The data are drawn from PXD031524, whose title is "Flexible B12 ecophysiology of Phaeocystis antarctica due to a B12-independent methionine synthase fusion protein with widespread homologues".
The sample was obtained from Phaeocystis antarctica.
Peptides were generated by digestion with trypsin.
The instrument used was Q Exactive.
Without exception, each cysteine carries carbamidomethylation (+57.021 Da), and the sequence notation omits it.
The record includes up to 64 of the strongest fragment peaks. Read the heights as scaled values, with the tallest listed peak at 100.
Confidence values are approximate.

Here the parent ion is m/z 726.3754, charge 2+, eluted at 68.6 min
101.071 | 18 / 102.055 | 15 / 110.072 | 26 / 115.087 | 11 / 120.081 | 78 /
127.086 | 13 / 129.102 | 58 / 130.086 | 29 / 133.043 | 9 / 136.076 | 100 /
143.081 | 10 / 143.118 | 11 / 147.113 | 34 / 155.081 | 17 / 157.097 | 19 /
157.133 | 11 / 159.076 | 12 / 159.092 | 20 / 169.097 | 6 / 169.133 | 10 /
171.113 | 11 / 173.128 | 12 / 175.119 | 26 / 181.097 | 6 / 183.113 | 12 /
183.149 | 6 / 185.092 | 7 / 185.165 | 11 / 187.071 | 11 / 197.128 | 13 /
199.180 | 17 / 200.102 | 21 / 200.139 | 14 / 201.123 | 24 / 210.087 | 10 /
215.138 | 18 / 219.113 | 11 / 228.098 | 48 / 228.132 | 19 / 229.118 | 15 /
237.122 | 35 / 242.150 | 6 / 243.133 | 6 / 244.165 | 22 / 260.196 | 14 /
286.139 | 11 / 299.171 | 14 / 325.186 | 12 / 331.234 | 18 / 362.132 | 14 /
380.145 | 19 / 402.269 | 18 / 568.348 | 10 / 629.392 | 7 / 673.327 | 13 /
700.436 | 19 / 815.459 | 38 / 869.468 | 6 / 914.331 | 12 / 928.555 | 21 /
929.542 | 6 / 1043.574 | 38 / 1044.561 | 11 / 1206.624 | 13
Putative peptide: GSTYDLDANLAALK
Match probability: 0.99
Modifications: none
Chemical formula: C63H102N16O23
Precursor error: +4.0 ppm
Bond coverage: 10 of 13
Source protein: PCI domain-containing protein (PANT1444_LOCUS14966, A0A7S0HSW3)
Position in protein: 50-63
Species: Phaeocystis antarctica
Order taken from the database: G1-T3, N9-L10
Peak identities: 129.102 y1-H2O; 130.086 y1-NH3; 136.076 Imm-Y; 147.113 y1; 228.098 b3-H2O; 260.196 y2; 299.171 int ANL; 331.234 y3; 362.132 int TYD-H2O; 380.145 int TYD; 402.269 y4; 629.392 y6; 700.436 y7; 815.459 y8; 928.555 y9; 1043.574 y10; 1206.624 y11